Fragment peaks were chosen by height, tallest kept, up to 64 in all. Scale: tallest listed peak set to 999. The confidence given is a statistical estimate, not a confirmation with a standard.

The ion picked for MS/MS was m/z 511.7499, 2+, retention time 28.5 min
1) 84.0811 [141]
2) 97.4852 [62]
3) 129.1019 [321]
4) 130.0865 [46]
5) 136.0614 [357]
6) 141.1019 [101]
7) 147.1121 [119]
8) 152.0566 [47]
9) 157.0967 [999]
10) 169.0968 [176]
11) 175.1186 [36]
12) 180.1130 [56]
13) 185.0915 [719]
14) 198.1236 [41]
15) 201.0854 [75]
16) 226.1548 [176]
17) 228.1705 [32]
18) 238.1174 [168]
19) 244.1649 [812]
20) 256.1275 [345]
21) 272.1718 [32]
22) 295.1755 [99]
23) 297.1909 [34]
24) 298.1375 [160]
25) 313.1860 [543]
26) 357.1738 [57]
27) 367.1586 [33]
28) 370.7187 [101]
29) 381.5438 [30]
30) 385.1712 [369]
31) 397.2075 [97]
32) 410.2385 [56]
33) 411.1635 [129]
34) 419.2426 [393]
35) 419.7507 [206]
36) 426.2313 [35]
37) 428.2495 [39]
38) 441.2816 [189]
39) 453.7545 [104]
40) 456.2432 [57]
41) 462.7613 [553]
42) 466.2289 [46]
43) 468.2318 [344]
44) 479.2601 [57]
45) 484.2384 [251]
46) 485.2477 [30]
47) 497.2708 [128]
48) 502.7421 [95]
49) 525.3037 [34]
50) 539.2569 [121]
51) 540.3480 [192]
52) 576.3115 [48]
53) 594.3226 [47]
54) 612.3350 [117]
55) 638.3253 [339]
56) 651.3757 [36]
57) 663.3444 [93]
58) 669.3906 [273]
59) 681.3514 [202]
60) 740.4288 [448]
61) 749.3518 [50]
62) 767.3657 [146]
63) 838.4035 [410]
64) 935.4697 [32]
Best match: SPAEVKS(ph)PK
Posterior probability: 75%
Lower-ranked matches: none close
Neutral mass: 1021.485 Da
Fragment matches: 84.0811 [immonium K-NH3], 129.1019 [y1-H2O], 130.0865 [y1-NH3], 141.1019 [internal-PA-CO], 147.1121 [y1], 157.0967 [a2], 169.0968 [internal-PA], 185.0915 [b2], 201.0854 [internal-AE], 226.1548 [y2-H2O], 228.1705 [internal-VK], 238.1174 [b3-H2O], 244.1649 [y2], 256.1275 [b3], 298.1375 [internal-PAE], 313.1860 [y3-H3PO4], 357.1738 [a4], 367.1586 [b4-H2O], 370.7187 [y7-H3PO4²⁺], 385.1712 [b4], 397.2075 [internal-PAEV], 411.1635 [y3], 419.2426 [y8-H3PO4²⁺], 428.2495 [internal-AEVK], 441.2816 [y4-H3PO4], 456.2432 [a5], 462.7613 [precursor-H3PO4²⁺], 466.2289 [b5-H2O], 468.2318 [y8²⁺], 484.2384 [b5], 502.7421 [precursor-H2O²⁺], 525.3037 [internal-PAEVK], 539.2569 [y4], 540.3480 [y5-H3PO4], 594.3226 [b6-H2O], 612.3350 [b6], 638.3253 [y5], 669.3906 [y6-H3PO4], 681.3514 [b7-H3PO4], 740.4288 [y7-H3PO4], 749.3518 [y6-H2O], 767.3657 [y6], 838.4035 [y7]

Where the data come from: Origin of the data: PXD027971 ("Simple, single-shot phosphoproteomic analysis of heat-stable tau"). Organisms in this study: Macaca mulatta and Rattus norvegicus. Recorded for this sample: material: dorsolateral prefrontal cortex; time: 25.3 years of age; age group: aged; extract: heat-stable fraction, TiO2 phosphopeptide enrichment. The protease here was trypsin. Instrument of acquisition: Q Exactive.